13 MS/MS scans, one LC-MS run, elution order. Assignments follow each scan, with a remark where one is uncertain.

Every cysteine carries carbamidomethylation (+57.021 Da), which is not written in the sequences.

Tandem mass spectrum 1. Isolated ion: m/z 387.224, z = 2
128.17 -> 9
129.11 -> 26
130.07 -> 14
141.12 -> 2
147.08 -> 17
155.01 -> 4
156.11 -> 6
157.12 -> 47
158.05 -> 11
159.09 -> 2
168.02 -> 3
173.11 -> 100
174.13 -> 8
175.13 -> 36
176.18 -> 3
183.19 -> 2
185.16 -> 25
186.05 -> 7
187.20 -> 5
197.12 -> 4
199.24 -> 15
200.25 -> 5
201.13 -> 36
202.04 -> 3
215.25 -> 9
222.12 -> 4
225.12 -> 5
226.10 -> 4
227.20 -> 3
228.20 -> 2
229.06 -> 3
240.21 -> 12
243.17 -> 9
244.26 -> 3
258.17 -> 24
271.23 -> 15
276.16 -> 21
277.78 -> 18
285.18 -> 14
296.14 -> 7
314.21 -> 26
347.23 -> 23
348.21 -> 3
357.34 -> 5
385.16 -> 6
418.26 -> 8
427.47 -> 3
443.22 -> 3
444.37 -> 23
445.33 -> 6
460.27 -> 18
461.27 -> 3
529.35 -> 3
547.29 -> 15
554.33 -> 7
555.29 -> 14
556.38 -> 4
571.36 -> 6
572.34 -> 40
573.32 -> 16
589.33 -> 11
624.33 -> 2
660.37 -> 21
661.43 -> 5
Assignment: EILAEAK
Posterior probability: 0.45
Also possible: EIALEAK (0.10)
Peak assignments (best match): {"y1": 147.08, "y3": 347.23, "y4": 418.26, "b2": 243.17, "y1-H2O": 129.11, "b2-H2O": 225.12, "a2": 215.25}

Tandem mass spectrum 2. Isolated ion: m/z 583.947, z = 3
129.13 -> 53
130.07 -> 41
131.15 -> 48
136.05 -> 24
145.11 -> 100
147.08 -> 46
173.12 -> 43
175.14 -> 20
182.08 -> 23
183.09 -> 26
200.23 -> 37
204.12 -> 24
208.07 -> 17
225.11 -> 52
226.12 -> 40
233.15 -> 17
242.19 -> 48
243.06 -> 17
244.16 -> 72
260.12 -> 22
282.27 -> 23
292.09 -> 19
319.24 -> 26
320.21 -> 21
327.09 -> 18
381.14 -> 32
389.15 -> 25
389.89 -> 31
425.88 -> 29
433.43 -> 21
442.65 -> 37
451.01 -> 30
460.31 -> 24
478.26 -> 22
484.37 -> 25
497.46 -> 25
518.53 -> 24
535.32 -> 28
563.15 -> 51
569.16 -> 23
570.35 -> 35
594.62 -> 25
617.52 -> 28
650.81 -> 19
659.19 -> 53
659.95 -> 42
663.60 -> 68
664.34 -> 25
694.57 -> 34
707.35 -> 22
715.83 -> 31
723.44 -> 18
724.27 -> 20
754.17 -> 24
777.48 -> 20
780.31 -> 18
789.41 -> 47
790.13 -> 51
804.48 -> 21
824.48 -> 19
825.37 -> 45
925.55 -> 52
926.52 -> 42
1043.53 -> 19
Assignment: none found

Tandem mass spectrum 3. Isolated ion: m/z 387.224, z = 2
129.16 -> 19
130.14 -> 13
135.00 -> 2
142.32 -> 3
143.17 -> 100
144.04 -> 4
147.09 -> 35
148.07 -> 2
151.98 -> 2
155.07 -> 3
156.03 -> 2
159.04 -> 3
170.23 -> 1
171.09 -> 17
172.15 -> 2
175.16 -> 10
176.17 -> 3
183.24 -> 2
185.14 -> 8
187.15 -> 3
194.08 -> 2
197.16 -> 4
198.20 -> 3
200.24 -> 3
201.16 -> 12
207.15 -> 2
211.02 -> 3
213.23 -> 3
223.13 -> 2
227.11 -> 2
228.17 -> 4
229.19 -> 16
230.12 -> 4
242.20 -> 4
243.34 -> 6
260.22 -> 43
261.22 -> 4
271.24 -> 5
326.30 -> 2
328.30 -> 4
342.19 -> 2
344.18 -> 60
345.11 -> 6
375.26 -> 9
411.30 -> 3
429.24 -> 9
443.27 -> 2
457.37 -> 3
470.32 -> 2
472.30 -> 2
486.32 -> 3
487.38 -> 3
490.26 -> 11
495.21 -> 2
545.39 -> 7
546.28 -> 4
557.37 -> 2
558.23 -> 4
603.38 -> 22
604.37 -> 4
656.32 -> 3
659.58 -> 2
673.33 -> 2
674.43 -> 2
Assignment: AVLDDIK
Posterior probability: 0.80
Peak assignments: {"y1": 147.09, "y2": 260.22, "y3": 375.26, "y4": 490.26, "y5": 603.38, "b2": 171.09, "y1-H2O": 129.16, "y2-H2O": 242.20, "y4-H2O": 472.30, "a2": 143.17, "a5": 486.32, "y5 13C": 604.37}

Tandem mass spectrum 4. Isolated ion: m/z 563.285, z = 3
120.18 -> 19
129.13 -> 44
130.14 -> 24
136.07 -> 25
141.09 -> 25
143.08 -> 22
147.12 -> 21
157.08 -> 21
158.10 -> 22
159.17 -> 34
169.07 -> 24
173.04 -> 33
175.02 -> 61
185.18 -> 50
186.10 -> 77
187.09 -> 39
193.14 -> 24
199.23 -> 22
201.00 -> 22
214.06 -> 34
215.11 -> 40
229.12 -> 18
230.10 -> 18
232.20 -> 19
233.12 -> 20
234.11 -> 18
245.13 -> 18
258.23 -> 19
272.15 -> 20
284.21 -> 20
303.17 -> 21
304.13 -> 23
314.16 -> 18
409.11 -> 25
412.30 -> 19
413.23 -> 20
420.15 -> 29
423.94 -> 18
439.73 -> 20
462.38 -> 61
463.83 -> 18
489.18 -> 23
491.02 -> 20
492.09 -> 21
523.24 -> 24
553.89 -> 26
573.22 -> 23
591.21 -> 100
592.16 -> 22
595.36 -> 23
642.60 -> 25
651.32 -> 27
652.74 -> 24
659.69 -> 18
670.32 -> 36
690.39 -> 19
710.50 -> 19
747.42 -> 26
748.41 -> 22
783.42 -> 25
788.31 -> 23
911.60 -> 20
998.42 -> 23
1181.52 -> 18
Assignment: AGEGHAFISAGVETVSR
Posterior probability: 0.90
Order taken from the database: A1-G2, G4-A6, S9-A10, T14-S16
Peak assignments: {"y1": 175.02, "y4": 462.38, "y5": 591.21, "y6": 690.39, "y7": 747.42, "b2": 129.13, "b3": 258.23, "b6": 523.24, "b7": 670.32, "b8": 783.42, "b11": 998.42, "y1-H2O": 157.08, "y2-NH3": 245.13, "y1-NH3 or b4^2": 158.10, "imm. F": 120.18, "y5 13C": 592.16}

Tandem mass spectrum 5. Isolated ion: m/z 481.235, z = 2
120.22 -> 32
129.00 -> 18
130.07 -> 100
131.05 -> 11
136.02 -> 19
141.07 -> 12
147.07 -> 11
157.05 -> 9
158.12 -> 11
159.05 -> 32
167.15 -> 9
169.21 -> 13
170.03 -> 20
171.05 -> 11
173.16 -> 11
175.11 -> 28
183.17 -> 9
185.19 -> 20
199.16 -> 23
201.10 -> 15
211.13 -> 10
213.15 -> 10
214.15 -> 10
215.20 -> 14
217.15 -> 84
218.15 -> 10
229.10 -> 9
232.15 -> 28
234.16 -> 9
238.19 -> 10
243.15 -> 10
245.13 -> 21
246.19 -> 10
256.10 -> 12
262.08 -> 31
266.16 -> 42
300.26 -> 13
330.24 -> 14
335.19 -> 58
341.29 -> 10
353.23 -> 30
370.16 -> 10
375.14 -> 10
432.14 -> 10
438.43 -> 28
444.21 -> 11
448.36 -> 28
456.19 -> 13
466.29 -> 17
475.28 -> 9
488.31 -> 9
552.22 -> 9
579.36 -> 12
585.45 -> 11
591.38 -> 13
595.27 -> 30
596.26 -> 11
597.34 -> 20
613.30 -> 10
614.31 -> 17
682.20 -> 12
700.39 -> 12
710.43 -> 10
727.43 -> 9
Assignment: FNPPASLES
Posterior probability: 0.75
Peak assignments: {"y7": 700.39, "b2": 262.08, "b4": 456.19, "b6": 614.31, "b7": 727.43, "b2-NH3": 245.13, "b3-H2O": 341.29, "a2": 234.16}

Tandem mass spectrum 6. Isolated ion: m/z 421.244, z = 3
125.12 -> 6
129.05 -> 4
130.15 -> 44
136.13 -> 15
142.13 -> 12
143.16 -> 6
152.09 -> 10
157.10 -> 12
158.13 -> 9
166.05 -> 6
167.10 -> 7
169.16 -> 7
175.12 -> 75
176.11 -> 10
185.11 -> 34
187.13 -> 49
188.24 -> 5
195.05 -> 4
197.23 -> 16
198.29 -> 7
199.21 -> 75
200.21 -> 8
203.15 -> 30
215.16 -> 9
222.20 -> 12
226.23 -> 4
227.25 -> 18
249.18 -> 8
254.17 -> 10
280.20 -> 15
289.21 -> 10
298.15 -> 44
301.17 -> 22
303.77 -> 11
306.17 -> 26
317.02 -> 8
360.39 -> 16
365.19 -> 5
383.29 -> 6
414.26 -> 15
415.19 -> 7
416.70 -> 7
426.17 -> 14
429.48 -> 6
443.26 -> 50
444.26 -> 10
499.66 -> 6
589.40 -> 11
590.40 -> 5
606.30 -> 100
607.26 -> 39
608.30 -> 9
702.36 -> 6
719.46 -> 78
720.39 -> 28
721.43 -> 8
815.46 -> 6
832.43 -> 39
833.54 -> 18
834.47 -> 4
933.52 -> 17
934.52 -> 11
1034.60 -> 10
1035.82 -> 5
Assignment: ILTTLLYHMR with an M+1 precursor
Posterior probability: 0.90
Order taken from the database: none
Peak assignments: {"y1": 175.12, "y2": 306.17, "y3": 443.26, "y3^2": 222.20, "y4": 606.30, "y4^2": 303.77, "y5": 719.46, "y5^2": 360.39, "y6": 832.43, "y6^2": 416.70, "y7": 933.52, "y8": 1034.60, "y9^3": 383.29, "b2": 227.25, "b4^2": 215.16, "y1-H2O": 157.10, "y2-NH3": 289.21, "y3-NH3": 426.17, "y5-NH3": 702.36, "y6-NH3": 815.46, "a2": 199.21, "imm. Y": 136.13, "y3 13C": 444.26, "y4 13C": 607.26, "y5 13C": 720.39, "y6 13C": 833.54, "y7 13C": 934.52}

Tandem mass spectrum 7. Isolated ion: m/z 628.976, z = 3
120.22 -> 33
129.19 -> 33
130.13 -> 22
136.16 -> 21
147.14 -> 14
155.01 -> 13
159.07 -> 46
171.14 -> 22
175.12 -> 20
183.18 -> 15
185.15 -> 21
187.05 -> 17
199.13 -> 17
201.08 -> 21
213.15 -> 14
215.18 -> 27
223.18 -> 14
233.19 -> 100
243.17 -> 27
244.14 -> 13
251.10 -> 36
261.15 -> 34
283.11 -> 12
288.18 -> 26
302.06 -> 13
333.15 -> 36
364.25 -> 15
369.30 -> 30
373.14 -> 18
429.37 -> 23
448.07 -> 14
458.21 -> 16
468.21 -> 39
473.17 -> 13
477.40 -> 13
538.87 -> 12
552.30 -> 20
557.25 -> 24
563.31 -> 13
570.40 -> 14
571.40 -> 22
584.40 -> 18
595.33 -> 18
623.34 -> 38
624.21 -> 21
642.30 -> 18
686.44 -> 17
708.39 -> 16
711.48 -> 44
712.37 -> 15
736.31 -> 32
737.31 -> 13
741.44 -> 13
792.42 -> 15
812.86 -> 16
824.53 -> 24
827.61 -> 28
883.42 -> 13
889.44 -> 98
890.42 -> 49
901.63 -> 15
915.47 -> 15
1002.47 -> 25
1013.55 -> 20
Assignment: LFADADIHIPTQDDWK
Posterior probability: 0.90
Order taken from the database: L1-F2, A3-I7, T11-Q12
Peak assignments: {"y1": 147.14, "y2": 333.15, "y3": 448.07, "y4": 563.31, "y6": 792.42, "y7": 889.44, "y8": 1002.47, "y9^2": 570.40, "y14^2": 812.86, "b2": 261.15, "b8": 883.42, "y1-H2O": 129.19, "b2-H2O": 243.17, "a2": 233.19, "precursor-H2O^3": 623.34, "imm. F": 120.22, "imm. W": 159.07, "y7 13C": 890.42}

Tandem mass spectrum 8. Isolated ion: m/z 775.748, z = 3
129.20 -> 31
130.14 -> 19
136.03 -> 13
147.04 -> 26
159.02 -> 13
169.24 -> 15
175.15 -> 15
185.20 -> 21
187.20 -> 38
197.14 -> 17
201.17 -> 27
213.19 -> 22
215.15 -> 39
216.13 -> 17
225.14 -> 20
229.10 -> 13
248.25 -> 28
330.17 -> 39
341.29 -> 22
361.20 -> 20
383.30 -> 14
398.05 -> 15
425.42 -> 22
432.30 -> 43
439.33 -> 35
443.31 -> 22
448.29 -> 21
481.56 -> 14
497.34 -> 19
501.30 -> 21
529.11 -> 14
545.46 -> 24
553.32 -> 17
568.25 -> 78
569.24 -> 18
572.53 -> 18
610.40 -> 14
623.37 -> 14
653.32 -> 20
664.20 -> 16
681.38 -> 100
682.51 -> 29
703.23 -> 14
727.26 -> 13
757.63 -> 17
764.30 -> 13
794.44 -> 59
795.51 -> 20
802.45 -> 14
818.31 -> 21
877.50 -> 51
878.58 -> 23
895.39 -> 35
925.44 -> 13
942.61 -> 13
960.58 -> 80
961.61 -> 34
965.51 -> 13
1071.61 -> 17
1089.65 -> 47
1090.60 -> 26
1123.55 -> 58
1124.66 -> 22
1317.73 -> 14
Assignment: unknown

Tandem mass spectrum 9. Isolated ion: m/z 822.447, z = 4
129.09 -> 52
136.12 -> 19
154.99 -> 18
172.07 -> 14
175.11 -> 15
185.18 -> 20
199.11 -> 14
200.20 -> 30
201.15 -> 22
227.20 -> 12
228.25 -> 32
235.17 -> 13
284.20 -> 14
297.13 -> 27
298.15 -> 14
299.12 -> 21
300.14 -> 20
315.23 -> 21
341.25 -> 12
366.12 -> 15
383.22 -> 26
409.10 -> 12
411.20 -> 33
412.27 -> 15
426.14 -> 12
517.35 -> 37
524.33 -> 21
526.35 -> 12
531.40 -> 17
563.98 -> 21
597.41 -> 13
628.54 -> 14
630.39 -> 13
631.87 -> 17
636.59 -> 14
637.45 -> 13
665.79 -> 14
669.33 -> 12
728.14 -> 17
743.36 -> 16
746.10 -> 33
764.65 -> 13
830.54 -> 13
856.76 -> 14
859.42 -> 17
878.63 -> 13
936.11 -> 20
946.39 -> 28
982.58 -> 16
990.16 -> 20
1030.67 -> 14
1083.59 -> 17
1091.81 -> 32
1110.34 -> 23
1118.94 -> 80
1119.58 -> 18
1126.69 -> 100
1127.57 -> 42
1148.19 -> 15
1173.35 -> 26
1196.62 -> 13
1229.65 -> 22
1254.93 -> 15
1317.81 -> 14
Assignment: QADIIIAAVGVPHMVTADMVKPGAAVVDVGVSR
Posterior probability: 0.90
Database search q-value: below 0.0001; Order taken from the database: Q1-A2, I4-V9, G10-V11, P12-M14, V15-V20, P22-A25, V26-D28, V29-S32
Peak assignments: {"y1": 175.11, "y5": 517.35, "y8": 830.54, "y12": 1126.69, "y12^2": 563.98, "y13": 1254.93, "y19^2": 936.11, "y22^2": 1118.94, "y22^3": 746.10, "y24^2": 1196.62, "b2": 200.20, "b3": 315.23, "b25^2": 1229.65, "b3-H2O": 297.13, "b4-NH3": 411.20, "b5-NH3": 524.33, "b9-NH3 or y27^3": 878.63, "y12 13C": 1127.57}

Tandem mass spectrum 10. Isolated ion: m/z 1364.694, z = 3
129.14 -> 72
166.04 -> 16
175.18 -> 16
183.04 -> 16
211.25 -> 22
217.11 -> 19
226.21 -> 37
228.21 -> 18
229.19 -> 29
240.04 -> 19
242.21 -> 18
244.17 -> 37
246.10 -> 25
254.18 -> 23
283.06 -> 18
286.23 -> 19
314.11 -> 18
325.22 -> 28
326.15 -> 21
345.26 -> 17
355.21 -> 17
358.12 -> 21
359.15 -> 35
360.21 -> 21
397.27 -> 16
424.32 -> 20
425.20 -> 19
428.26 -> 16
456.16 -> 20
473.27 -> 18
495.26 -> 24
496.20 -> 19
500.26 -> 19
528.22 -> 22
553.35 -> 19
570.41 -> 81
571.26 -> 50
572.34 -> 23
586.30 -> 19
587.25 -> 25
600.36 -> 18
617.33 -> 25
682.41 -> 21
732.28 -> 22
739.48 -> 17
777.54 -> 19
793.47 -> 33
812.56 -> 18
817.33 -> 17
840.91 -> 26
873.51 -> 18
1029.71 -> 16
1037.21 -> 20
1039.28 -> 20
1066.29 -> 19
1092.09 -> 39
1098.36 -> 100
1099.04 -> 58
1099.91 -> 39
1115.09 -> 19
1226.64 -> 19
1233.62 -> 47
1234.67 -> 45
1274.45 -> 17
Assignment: unassigned

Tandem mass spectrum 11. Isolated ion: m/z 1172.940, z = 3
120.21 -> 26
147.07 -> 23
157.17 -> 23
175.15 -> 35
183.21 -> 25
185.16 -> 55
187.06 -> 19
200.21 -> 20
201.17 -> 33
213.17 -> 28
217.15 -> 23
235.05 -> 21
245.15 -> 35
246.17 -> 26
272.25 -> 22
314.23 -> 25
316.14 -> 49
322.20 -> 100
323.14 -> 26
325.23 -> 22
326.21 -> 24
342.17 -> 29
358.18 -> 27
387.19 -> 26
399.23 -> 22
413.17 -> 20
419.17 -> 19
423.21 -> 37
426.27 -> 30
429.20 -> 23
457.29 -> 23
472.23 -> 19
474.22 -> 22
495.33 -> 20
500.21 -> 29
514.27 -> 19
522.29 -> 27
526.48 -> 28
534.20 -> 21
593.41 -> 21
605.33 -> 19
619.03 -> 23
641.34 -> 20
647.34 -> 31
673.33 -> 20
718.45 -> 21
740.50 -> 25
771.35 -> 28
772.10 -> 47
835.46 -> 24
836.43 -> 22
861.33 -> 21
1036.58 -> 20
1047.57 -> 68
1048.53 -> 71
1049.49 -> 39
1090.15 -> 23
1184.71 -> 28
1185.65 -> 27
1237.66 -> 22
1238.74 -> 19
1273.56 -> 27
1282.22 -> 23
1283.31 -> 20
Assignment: LAAGGGVDVPVHVDAASGGFVVPFIHPDLVWDFR
Posterior probability: 0.90
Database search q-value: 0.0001; Order taken from the database: L1-A2, A3-D8, P10-I25, P27-D28, L29-D32
Peak assignments: {"y1": 175.15, "y2": 322.20, "y6": 835.46, "y8": 1047.57, "y9": 1184.71, "b2": 185.16, "b8": 641.34, "b9": 740.50, "y4-H2O": 605.33, "y23-H2O^2": 1282.22, "a6": 399.23, "a2 or y1-H2O": 157.17, "imm. F": 120.21, "y9 13C": 1185.65}

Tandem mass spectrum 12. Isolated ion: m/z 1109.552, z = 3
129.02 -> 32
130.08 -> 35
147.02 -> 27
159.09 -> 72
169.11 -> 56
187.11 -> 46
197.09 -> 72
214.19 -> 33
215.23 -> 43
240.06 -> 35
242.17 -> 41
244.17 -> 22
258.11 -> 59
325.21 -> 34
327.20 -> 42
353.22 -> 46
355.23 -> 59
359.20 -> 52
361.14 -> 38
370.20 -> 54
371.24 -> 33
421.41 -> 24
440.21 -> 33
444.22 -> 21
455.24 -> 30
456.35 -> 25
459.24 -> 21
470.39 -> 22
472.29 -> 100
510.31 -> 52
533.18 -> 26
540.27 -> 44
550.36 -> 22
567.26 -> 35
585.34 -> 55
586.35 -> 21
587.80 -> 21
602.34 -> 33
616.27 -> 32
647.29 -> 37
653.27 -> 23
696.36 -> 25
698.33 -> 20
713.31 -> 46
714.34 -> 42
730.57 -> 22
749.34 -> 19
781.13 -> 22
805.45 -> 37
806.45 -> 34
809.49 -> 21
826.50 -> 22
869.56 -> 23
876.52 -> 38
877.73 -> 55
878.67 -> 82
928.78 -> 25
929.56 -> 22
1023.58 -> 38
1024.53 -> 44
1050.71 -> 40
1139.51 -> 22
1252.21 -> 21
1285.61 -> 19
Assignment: LTEQLQILTGMWGTPVGDTFDFAGTHYTVK
Posterior probability: 0.90
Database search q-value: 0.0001; Order taken from the database: L1-T2, E3-Q4, T9-G13, T14-T19, F20-D21, G24-T25, Y27-V29
Peak assignments: {"y1": 147.02, "y4": 510.31, "y5": 647.29, "y7": 805.45, "y8": 876.52, "y9": 1023.58, "y11": 1285.61, "y17^2": 928.78, "b2": 215.23, "b4": 472.29, "b5": 585.34, "b6": 713.31, "b7": 826.50, "b8^2": 470.39, "b4-NH3": 455.24, "b6-NH3": 696.36, "b7-NH3": 809.49, "a2": 187.11, "a4": 444.22, "imm. W": 159.09, "b5 13C": 586.35}

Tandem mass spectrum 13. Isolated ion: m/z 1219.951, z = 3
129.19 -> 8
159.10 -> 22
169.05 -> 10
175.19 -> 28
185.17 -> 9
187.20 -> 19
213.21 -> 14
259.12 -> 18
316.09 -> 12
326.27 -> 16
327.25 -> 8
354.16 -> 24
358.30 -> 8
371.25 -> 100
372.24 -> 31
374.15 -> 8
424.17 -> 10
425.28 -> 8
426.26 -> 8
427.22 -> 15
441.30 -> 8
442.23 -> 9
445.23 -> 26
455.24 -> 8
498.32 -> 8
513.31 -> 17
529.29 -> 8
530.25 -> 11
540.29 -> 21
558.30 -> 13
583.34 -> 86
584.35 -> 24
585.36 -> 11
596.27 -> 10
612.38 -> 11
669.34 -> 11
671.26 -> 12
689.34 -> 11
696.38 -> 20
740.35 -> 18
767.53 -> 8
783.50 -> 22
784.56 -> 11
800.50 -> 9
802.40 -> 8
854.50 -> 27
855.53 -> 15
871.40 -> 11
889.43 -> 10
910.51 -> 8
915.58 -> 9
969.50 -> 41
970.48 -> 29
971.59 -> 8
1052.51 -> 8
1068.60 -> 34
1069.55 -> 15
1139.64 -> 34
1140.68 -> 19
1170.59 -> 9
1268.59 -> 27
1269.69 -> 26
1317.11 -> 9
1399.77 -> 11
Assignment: AQLQHELADTRDRGWAASVEEEQPGVASIAAPVR
Posterior probability: 0.90
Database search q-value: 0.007; Order taken from the database: A1-Q4, H5-W15, A16-E22, Q23-I29, P32-V33
Peak assignments: {"y1": 175.19, "y3": 371.25, "y4": 442.23, "y5": 513.31, "y12^2": 583.34, "b4": 441.30, "b15^2": 889.43, "y7-NH3": 696.38, "y8-NH3": 767.53, "b6-H2O": 689.34, "b7-H2O": 802.40, "b6^2 or y3-NH3": 354.16, "b4-NH3 or y4-H2O": 424.17, "imm. W": 159.10, "y3 13C": 372.24}

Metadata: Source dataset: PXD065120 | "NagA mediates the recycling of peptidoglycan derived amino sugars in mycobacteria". Biological source: Mycolicibacterium smegmatis. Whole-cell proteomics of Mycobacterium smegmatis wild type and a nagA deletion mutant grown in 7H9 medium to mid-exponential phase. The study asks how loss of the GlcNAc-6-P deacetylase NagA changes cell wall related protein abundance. The protein sample was treated with trypsin for digestion. Instrument for these spectra: Orbitrap Fusion. Fragments were measured at unit resolution, so match them within 0.5 m/z.